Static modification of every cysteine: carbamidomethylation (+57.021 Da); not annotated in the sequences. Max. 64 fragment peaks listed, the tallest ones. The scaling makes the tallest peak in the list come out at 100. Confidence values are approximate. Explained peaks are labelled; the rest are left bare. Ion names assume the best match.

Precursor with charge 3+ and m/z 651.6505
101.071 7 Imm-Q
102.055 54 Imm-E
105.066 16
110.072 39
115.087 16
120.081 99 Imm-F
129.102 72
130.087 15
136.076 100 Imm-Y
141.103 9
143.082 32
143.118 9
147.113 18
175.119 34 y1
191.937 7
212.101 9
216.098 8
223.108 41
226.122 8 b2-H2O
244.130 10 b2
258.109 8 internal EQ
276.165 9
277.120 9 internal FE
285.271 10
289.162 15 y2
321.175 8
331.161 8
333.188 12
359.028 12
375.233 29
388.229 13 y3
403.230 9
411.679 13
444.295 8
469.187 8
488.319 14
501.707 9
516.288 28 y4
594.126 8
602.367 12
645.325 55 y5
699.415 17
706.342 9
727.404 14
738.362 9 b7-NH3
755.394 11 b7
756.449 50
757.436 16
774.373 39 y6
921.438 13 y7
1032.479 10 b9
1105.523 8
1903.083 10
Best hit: DKEPLTAYNFEEQVNR [0.98]
PTMs: none
Elemental formula: C85H129N23O30
Matched intensity: 47%
Cleavages seen: 9 of 15
Species: Mus musculus
Measured neutral mass: 1951.930 Da

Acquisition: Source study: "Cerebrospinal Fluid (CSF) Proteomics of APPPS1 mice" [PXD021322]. The sample originates from Mus musculus. The sample: material: cerebrospinal fluid; time: adult. The proteins underwent trypsin digestion. Data were collected with HCD fragmentation on Q Exactive.